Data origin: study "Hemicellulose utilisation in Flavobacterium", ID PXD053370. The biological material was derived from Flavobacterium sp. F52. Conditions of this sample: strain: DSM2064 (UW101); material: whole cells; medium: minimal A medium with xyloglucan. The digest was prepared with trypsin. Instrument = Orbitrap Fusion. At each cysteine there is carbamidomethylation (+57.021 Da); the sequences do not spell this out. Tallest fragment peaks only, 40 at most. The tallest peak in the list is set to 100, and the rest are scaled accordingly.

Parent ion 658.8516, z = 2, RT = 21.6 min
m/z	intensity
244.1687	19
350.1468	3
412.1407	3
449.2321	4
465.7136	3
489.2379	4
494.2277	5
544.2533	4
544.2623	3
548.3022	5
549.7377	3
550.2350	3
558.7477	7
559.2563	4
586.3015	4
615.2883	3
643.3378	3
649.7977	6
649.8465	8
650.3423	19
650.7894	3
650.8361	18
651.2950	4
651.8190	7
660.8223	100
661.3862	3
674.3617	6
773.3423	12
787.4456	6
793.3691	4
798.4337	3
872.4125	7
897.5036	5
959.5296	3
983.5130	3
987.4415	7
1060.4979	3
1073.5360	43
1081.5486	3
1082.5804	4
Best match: QRFEIIGNDPK
Confidence: good, 90%
Chemical formula: C58H93N17O18; Calculated mass: 1315.6884 Da; Explained intensity: 30%; Backbone bonds with an ion: 3 of 10; Neutral mass: 1315.689 Da
Fragment assignments:
  244.1687 y2
  544.2533 b4-NH3
  643.3378 y6
  649.8465 precursor-H2O++
  650.3423 precursor-NH3++
  674.3617 b5
  787.4456 b6
  1073.5360 b9